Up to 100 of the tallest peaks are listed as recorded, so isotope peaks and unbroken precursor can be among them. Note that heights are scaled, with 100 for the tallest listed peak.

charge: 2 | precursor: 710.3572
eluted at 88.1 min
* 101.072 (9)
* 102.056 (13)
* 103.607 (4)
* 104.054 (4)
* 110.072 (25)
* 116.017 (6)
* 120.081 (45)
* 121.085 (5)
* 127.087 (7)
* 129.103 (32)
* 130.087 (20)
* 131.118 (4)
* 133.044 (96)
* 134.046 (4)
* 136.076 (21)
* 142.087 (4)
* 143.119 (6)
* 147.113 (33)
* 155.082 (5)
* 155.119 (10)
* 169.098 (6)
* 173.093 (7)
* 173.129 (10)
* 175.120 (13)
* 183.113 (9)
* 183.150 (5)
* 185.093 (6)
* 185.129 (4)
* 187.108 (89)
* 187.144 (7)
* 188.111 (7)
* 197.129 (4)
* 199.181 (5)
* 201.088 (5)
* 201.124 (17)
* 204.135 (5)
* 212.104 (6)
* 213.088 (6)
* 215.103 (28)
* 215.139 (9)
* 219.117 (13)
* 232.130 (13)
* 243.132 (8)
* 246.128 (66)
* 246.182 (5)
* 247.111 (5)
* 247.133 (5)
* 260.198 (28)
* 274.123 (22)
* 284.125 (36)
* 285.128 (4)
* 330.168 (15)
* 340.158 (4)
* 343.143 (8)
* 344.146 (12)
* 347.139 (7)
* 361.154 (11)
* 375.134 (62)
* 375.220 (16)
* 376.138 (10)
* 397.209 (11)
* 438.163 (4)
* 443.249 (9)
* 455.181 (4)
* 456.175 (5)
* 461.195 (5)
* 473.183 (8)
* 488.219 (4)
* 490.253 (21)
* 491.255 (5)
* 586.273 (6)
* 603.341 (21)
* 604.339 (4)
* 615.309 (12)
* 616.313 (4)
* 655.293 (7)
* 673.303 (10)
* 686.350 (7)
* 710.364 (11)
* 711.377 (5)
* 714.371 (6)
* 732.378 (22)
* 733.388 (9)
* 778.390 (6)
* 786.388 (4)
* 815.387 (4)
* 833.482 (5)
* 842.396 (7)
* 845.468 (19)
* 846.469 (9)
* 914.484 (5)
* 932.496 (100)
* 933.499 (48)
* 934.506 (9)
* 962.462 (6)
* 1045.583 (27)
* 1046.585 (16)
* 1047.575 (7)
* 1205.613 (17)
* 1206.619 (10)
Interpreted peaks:
147.11 → y1 +K
260.20 → y2 +L
490.25 → y4 +DD
603.34 → y5 +I
732.38 → y6 +E
845.47 → y7 +L
932.50 → y8 +S
1045.58 → y9 +I
1205.61 → y10 +C[+57.0215]
215.10 → b2 +DV
375.13 → b3 +C[+57.0215]
488.22 → b4 +I
129.10 → y1-H2O
130.09 → y1-NH3
714.37 → y6-H2O
914.48 → y8-H2O
187.11 → a2
347.14 → a3
330.17 → int SLE
343.14 → int C[+57.0215]IS-H2O
344.15 → int IDD
361.15 → int C[+57.0215]IS
443.25 → int ISLE
102.06 → imm(E)
133.04 → imm(C(cam))
134.05 → imm(C(cam))+i
188.11 → a2+i
376.14 → b3+i
491.26 → y4+i
604.34 → y5+i
733.39 → y6+i
846.47 → y7+i
933.50 → y8+i
934.51 → y8+2i
1046.59 → y9+i
1206.62 → y10+i
Peptide: DVC[+57.0215]ISLEIDDLK, 99%
Mods: carbamidomethylation on C3
Calculated mass: 1418.6963 Da
Explained intensity: 58%
Protein match: Eukaryotic translation initiation factor 3 subunit J (EIF3J, O75822)
Organism: Homo sapiens

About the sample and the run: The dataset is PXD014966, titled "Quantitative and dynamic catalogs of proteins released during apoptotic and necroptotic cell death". Organism of origin: Homo sapiens. Recorded for this sample: time: 7 h; method: label-free. The proteins underwent trypsin digestion. Fragmentation: HCD.